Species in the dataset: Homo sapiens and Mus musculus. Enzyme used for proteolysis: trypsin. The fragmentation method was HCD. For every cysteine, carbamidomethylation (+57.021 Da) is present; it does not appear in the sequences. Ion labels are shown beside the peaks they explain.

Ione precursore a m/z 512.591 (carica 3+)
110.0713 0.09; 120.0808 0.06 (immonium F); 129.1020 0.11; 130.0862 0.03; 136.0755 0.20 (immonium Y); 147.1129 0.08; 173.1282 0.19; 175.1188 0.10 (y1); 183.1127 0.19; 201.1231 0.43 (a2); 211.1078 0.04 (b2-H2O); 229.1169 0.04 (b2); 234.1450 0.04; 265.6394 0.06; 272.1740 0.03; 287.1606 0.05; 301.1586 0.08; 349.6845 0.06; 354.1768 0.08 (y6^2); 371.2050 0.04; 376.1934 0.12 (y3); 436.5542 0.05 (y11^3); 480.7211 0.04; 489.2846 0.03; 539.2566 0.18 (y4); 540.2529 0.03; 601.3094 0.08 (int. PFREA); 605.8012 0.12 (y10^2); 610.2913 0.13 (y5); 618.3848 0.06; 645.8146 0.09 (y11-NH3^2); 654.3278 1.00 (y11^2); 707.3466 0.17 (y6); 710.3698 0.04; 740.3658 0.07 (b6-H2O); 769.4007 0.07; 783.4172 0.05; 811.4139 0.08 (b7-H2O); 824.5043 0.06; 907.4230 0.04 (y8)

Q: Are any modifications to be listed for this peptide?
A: No, none.

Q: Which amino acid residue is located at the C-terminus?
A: R, that is, arginine.

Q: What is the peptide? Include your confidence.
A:
1. EVPFREAPAYSNR - high, 99%